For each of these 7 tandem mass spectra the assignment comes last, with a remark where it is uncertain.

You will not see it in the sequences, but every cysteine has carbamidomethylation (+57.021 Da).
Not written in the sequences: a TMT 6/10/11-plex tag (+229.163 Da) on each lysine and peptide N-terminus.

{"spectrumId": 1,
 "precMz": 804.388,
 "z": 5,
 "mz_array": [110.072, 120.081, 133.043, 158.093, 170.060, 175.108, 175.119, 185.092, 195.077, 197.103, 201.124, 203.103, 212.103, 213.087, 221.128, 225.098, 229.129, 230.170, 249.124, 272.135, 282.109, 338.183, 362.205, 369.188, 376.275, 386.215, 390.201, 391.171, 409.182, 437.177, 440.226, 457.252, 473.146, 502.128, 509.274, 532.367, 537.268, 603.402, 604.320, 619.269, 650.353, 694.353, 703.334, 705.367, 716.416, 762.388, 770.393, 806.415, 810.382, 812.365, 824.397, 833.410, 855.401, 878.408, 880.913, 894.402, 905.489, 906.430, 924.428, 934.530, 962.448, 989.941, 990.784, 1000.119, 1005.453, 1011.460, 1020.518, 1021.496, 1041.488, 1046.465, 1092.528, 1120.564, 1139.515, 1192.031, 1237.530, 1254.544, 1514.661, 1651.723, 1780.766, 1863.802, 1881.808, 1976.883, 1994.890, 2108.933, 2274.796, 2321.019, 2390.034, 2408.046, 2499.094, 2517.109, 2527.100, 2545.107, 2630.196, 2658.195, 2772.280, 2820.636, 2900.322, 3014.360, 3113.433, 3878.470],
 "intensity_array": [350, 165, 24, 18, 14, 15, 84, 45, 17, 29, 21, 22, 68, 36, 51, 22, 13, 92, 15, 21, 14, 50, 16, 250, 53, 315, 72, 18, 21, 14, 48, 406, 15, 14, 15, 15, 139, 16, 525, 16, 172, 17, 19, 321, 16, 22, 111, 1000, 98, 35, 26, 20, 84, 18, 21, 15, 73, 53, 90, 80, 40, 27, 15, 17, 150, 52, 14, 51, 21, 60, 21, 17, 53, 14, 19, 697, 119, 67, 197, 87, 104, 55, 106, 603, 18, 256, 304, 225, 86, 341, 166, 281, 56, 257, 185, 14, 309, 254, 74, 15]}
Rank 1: CFICNSQDPYHETLNPDSHLIENVVTTFAPNR [99%]
Modified residues: only the fixed ones
Molecular formula: C172[13C]4H266N47[15N]O56S2
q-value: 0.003
Organism: Homo sapiens
Residues the ladder does not order: P9-Y10, P16-D17, I21-E22, P30-N31
Peaks accounted for:
* 175.119 = y1+
* 386.215 = y3+
* 457.252 = y4+
* 229.129 = y4++
* 604.320 = y5+
* 705.367 = y6+
* 806.415 = y7+
* 905.489 = y8+
* 390.201 = b1+
* 537.268 = b2+
* 650.353 = b3+
* 810.382 = b4+
* 924.428 = b5+
* 1011.460 = b6+
* 1139.515 = b7+
* 1254.544 = b8+
* 1514.661 = b10+
* 1651.723 = b11+
* 1780.766 = b12+
* 1881.808 = b13+
* 1994.890 = b14+
* 2108.933 = b15+
* 2321.019 = b17+
* 2408.046 = b18+
* 2545.107 = b19+
* 2658.195 = b20+
* 2900.322 = b22+
* 3014.360 = b23+
* 1005.453 = b23+++
* 3113.433 = b24+
* 158.093 = y1-NH3+
* 272.135 = y2-NH3+
* 369.188 = y3-NH3+
* 440.226 = y4-NH3+
* 1863.802 = b13-H2O+
* 1976.883 = b14-H2O+
* 1046.465 = b15-NH3++
* 2390.034 = b18-H2O+
* 2527.100 = b19-H2O+
* 362.205 = a1+
* 509.274 = a2+
* 2517.109 = a19+
* 2630.196 = a20+
* 175.108 = int TT-CO
* 185.092 = int DP-CO
* 197.103 = int SH-CO
* 201.124 = int VT
* 203.103 = int TT
* 212.103 = int NP
* 213.087 = int DP
* 221.128 = int TF-CO
* 225.098 = int SH
* 249.124 = int TF
* 338.183 = int SHL
* 437.177 = int PDSH
* 110.072 = imm H
* 120.081 = imm F
* 133.043 = imm C(cam)
* 230.170 = tag ion

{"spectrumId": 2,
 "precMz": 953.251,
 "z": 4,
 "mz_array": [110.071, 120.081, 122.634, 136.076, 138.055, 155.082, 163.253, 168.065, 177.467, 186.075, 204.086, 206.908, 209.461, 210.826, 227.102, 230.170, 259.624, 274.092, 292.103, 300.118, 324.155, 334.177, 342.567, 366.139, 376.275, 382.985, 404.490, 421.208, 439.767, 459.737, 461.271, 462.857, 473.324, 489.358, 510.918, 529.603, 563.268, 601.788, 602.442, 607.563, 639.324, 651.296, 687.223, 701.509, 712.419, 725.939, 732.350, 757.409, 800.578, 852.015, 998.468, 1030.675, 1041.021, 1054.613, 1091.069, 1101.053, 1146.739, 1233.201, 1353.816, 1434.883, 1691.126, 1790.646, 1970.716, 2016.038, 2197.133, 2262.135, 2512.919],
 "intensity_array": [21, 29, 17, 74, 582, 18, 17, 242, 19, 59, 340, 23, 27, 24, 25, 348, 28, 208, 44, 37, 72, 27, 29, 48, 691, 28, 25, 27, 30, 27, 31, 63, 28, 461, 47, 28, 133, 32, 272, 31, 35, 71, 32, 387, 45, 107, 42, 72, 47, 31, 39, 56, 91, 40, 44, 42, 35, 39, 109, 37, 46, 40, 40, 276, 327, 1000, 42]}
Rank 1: DMSPLS(+79.97)ETEM(+15.99)ALGKDVTPPPETEVVLIK [40%]; DMSPLSETEM(+15.99)ALGKDVT(+79.97)PPPETEVVLIK [35%]; DMSPLSET(+79.97)EM(+15.99)ALGKDVTPPPETEVVLIK [10%]
The peaks do not settle the modification site.
Organism: Homo sapiens
Peaks accounted for, taking the likeliest candidate:
* 376.275 = y1+
* 489.358 = y2+
* 602.442 = y3+
* 701.509 = y4+
* 800.578 = y5+
* 1030.675 = y7+
* 1353.816 = y10+
* 725.939 = y11++
* 563.268 = b3+
* 2262.135 = b17-H3PO4+
* 227.102 = int PE
* 324.155 = int PPE
* 421.208 = int PPPE
* 651.296 = int PPPETE
* 230.170 = tag ion

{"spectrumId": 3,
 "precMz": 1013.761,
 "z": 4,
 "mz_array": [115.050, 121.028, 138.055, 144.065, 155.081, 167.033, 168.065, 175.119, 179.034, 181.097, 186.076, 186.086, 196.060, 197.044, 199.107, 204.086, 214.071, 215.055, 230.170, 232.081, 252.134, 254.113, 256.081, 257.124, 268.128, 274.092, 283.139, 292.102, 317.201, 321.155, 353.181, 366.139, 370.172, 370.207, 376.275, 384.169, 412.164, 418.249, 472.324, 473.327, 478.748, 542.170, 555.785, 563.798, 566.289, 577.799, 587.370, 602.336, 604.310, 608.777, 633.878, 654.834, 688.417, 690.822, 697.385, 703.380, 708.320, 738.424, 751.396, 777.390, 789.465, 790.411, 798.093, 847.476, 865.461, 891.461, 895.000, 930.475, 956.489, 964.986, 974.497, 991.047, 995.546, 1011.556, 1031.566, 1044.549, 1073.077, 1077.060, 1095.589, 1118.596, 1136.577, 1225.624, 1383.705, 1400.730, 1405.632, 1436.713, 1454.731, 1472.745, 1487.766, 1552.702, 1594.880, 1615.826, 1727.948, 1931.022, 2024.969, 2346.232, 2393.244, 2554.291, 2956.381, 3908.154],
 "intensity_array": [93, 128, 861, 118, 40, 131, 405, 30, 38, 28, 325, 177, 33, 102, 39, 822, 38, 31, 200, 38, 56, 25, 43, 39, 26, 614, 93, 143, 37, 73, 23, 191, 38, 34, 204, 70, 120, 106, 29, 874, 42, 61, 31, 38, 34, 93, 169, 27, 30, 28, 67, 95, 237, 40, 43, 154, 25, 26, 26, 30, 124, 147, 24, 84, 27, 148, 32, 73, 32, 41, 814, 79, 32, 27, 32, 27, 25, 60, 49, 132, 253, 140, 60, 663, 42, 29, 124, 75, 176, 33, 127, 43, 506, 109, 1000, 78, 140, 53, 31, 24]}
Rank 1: STPSTSTT(+79.97)PTATQPTSLGQLAVQSPGQSNQTTNPK [85%]; STPSTSTTPT(+79.97)ATQPTSLGQLAVQSPGQSNQTTNPK [5%]
The peaks do not settle the modification site.
Modified residues: phosphorylation on T8
Molecular formula: C161[13C]8H282N45[15N]2O65P
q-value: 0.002
Organism: Homo sapiens
Residues the ladder does not order: P3-S4, T8-V22, P25-Q27, N29-Q30
Peaks accounted for, taking the likeliest candidate:
* 376.275 = y1+
* 473.327 = y2+
* 587.370 = y3+
* 688.417 = y4+
* 789.465 = y5+
* 1031.566 = y7+
* 1118.596 = y8+
* 1400.730 = y11+
* 1487.766 = y12+
* 1615.826 = y13+
* 317.201 = b1+
* 418.249 = b2+
* 602.336 = b4+
* 703.380 = b5+
* 790.411 = b6+
* 891.461 = b7+
* 1383.705 = y11-NH3+
* 974.497 = b8-H3PO4+
* 1472.745 = b13-H3PO4+
* 1552.702 = b13-H2O+
* 283.139 = int PGQ
* 370.172 = int QSPG
* 370.207 = int GQLA
* 230.170 = tag ion

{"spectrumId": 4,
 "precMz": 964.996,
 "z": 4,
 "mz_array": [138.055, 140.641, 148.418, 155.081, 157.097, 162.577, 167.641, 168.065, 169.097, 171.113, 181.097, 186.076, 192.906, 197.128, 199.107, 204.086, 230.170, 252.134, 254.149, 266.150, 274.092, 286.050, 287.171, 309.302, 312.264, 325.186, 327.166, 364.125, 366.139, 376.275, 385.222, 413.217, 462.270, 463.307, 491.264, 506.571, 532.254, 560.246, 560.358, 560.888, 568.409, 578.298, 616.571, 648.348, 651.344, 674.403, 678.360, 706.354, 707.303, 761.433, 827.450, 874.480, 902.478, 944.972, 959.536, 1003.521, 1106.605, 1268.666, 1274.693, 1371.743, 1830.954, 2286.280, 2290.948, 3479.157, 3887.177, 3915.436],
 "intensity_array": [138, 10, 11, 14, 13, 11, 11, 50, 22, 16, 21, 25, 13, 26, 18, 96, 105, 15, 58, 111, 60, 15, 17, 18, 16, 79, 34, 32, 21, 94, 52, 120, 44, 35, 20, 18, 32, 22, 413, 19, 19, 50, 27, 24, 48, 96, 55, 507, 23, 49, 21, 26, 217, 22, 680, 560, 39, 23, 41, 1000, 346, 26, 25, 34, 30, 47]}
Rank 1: SSSSQPVTPVS(+79.97)PVWSPGVAPTQPPAFPTSNPSK [55%]; SSSSQPVTPVSPVWS(+79.97)PGVAPTQPPAFPTSNPSK [30%]; none of these [15%]
The peaks do not settle the modification site.
Organism: Homo sapiens
Peaks accounted for, taking the likeliest candidate:
* 376.275 = y1+
* 463.307 = y2+
* 560.358 = y3+
* 674.403 = y4+
* 761.433 = y5+
* 959.536 = y7+
* 1106.605 = y8+
* 1274.693 = y10+
* 1371.743 = y11+
* 491.264 = b3+
* 578.298 = b4+
* 706.354 = b5+
* 902.478 = b7+
* 1003.521 = b8+
* 1268.666 = b11-H3PO4+
* 678.360 = a5+
* 874.480 = a7+
* 155.081 = int PG
* 157.097 = int GV
* 169.097 = int AP
* 171.113 = int VA
* 181.097 = int TP-H2O
* 197.128 = int PV
* 199.107 = int TP
* 254.149 = int PGV
* 266.150 = int PPA
* 325.186 = int QPV
* 327.166 = int PTQ
* 364.125 = int PVS(+79.97)
* 413.217 = int PPAF
* 560.246 = int PVS(+79.97)PV
* 230.170 = tag ion

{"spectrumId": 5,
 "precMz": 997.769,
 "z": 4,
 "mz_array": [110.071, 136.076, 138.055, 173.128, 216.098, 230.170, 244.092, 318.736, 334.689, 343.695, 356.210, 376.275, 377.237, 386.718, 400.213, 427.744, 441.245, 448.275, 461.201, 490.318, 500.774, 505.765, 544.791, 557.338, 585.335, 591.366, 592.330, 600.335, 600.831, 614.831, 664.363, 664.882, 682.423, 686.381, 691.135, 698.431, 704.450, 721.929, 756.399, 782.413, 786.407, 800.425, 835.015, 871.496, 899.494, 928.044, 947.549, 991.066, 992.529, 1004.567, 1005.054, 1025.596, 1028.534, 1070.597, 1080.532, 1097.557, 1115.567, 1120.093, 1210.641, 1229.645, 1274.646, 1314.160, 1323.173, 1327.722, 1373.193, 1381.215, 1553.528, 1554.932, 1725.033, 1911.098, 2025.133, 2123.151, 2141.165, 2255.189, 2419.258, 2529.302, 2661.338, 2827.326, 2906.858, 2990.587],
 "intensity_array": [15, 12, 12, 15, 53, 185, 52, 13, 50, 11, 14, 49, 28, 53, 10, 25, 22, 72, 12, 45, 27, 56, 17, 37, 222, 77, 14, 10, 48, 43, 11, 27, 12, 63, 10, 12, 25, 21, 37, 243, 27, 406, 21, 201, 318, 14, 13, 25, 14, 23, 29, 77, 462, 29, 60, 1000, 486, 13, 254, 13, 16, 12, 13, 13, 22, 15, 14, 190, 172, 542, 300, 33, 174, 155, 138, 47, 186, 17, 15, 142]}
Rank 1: FAHTNVESLVNEYDDNGEGIILFRPSHLTNK [99%]
Modified residues: only the fixed ones
Molecular formula: C172[13C]8H277N45[15N]2O55
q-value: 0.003
Organism: Homo sapiens
Residues the ladder does not order: N11-Y13, G17-E18, G19-I20, F23-R24, P25-H27
Peaks accounted for:
* 376.275 = y1+
* 490.318 = y2+
* 591.366 = y3+
* 704.450 = y4+
* 1025.596 = y7+
* 664.882 = y9++
* 1554.932 = y11+
* 1725.033 = y13+
* 1911.098 = y15+
* 2025.133 = y16+
* 1070.597 = y17++
* 2255.189 = y18+
* 2661.338 = y21+
* 377.237 = b1+
* 448.275 = b2+
* 585.335 = b3+
* 686.381 = b4+
* 343.695 = b4++
* 800.425 = b5+
* 899.494 = b6+
* 1028.534 = b7+
* 1115.567 = b8+
* 614.831 = b9++
* 1327.722 = b10+
* 664.363 = b10++
* 947.549 = y15-NH3++
* 1004.567 = y16-NH3++
* 2123.151 = y17-NH3+
* 2529.302 = y20-H2O+
* 334.689 = b4-H2O++
* 782.413 = b5-H2O+
* 441.245 = b6-H2O++
* 505.765 = b7-H2O++
* 1097.557 = b8-H2O+
* 1210.641 = b9-H2O+
* 557.338 = a3+
* 871.496 = a6+
* 216.098 = int TN
* 244.092 = int NE
* 110.071 = imm H
* 136.076 = imm Y
* 230.170 = tag ion

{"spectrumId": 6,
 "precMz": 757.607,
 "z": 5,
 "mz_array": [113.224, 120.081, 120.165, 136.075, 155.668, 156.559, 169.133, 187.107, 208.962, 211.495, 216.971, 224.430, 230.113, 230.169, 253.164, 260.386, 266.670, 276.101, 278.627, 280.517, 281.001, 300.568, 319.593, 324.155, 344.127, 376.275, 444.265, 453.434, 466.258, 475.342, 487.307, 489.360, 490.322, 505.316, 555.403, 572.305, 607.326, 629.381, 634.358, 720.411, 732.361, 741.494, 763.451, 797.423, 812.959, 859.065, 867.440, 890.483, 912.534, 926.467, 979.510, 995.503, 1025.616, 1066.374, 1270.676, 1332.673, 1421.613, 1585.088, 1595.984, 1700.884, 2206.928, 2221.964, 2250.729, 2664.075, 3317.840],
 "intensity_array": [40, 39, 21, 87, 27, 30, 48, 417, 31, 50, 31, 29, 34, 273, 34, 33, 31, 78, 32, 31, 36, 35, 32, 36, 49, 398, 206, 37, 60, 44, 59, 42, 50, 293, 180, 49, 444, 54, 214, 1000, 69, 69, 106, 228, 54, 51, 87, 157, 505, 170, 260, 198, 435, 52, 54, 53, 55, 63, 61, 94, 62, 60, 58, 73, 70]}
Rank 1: VDYIM(+15.99)QLPVPMDAALNKEELLEYEEK [85%]; none of these [15%]
Modified residues: oxidation on M5
Molecular formula: C162[13C]12H278N33[15N]3O52S2
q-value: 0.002
Organism: Homo sapiens
Residues the ladder does not order: V1-D2, L7-L21
Peaks accounted for:
* 376.275 = y1+
* 505.316 = y2+
* 253.164 = y2++
* 634.358 = y3+
* 797.423 = y4+
* 926.467 = y5+
* 444.265 = b2+
* 607.326 = b3+
* 720.411 = b4+
* 867.440 = b5+
* 995.503 = b6+
* 487.307 = y2-H2O+
* 276.101 = int M(+15.99)Q
* 344.127 = int PMD
* 136.075 = imm Y
* 230.169 = tag ion

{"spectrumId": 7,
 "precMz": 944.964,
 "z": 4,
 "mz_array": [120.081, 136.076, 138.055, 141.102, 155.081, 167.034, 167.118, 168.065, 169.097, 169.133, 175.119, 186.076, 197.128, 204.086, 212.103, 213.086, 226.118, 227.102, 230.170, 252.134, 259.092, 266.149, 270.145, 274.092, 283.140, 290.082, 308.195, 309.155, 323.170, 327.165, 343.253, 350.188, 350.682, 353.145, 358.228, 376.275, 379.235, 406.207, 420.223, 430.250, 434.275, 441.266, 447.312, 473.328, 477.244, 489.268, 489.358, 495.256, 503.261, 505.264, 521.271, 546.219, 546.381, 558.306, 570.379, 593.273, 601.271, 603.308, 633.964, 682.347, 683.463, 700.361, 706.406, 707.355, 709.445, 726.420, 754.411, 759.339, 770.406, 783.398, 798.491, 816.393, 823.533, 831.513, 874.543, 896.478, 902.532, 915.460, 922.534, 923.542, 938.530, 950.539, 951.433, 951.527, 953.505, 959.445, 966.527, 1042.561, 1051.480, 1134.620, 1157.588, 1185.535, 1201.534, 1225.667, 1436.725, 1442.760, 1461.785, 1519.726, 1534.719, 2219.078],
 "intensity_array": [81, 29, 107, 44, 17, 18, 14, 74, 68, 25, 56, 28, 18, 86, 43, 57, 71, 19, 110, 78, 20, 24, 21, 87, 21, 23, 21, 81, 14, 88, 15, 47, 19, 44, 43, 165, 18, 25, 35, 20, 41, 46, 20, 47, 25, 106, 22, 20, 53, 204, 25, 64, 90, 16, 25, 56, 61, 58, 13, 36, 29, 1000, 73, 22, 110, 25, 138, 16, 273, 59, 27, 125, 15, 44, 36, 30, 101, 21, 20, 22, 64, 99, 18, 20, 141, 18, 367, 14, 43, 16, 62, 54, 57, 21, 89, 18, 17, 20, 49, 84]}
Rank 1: GAM(+15.99)PPAPVPAGTPAPPGPATMMPDGTLGLT(+79.97)PPTTER [90%]
Modified residues: oxidation on M3 and phosphorylation on T30
Molecular formula: C159[13C]4H264N40[15N]O53PS3
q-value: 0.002
Organism: Homo sapiens
Residues the ladder does not order: G1-A2, P4-A6, P7-V8, P9-A10, G11-M22, P23-L27, G28-T30, P32-E35
Peaks accounted for:
* 175.119 = y1+
* 603.308 = y5+
* 700.361 = y6+
* 350.682 = y6++
* 1051.480 = y9+
* 1534.719 = y14+
* 358.228 = b2+
* 505.264 = b3+
* 770.406 = b6+
* 966.527 = b8+
* 1134.620 = b10+
* 682.347 = y6-H2O+
* 783.398 = y7-H3PO4+
* 896.478 = y8-H3PO4+
* 953.505 = y9-H3PO4+
* 1436.725 = y14-H3PO4+
* 2219.078 = y22-H3PO4+
* 1185.535 = y23-H2O++
* 441.266 = b3-CH4SO+
* 706.406 = b6-CH4SO+
* 902.532 = b8-CH4SO+
* 1442.760 = b14-H2O+
* 938.530 = a8+
* 141.102 = int PA-CO
* 155.081 = int PG
* 169.097 = int PA
* 169.133 = int PV-CO
* 197.128 = int PV
* 213.086 = int PD
* 226.118 = int PAG
* 252.134 = int PPG
* 266.149 = int PPA
* 270.145 = int TPA
* 323.170 = int APPG
* 327.165 = int PAGT
* 420.223 = int PAPPG
* 495.256 = int PAGTPA
* 521.271 = int PPGPAT
* 230.170 = tag ion

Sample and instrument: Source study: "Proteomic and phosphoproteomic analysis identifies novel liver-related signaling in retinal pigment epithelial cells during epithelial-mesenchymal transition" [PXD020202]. Sample source (organism): Homo sapiens. The study examines early signaling and protein abundance changes during epithelial-mesenchymal transition of human induced pluripotent stem cell-derived retinal pigment epithelium monolayers. EMT was induced by enzymatic dissociation or by co-treatment with TGF-beta and TNF-alpha, and the proteome and phosphoproteome were measured at 1 hour and 12 hours. Ten samples were multiplexed with TMT 10-plex. Digestion: trypsin. Acquisition instrument: Q Exactive. These are deconvoluted peaks, so an ion of higher charge, the precursor included, can appear at its 1+ m/z.